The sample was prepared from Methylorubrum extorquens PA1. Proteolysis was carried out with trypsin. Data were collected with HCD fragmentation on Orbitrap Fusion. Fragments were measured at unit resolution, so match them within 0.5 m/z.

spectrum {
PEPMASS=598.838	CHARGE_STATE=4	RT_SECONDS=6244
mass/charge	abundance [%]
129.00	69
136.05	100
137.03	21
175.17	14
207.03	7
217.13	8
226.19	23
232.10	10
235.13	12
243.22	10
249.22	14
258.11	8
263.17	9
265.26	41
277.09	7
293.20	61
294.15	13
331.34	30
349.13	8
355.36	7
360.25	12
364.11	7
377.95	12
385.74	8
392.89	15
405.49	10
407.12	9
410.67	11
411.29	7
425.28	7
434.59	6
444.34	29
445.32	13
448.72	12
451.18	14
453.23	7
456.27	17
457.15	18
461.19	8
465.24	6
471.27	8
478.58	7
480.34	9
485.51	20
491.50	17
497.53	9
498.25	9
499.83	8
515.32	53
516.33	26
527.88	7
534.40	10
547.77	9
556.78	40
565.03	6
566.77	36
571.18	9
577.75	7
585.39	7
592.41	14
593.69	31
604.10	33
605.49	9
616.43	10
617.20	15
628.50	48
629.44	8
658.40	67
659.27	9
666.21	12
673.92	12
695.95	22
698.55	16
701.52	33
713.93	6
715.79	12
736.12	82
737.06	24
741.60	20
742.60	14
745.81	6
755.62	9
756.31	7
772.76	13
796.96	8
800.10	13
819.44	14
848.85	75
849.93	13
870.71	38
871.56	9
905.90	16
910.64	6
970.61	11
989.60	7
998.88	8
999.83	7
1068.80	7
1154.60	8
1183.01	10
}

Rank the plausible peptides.
GAYEYLPKPFDLKELIAIVGR
Probability: 0.99
Not ruled out: n/a

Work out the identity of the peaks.
- 136.05: immonium Y
- 736.12: y13++
- 848.85: y15++
- 129.00: b2+
- 658.40: y17+++
- 515.32: y5+
- 628.50: y6+
- 556.78: y10++
- 870.71: y8+
- 604.10: y16+++
- 701.52: y18+++
- 331.34: y3+
- 444.34: y4+
- 741.60: y7+
- 175.17: y1+
- 800.10: y14++
- 232.10: y2+
- 871.56: y8+ iso1
- 629.44: y6+ iso1
- 998.88: y9+

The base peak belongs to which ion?
The ion observed at m/z 136.05 is immonium Y. It represents the immonium ion of tyrosine.

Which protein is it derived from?
DNA-binding transcriptional regulator NtrC (glnG, A0A1S1P8H2), residues 97 to 117.

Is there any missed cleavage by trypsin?
Yes, 1; the enzyme did not cut after K13.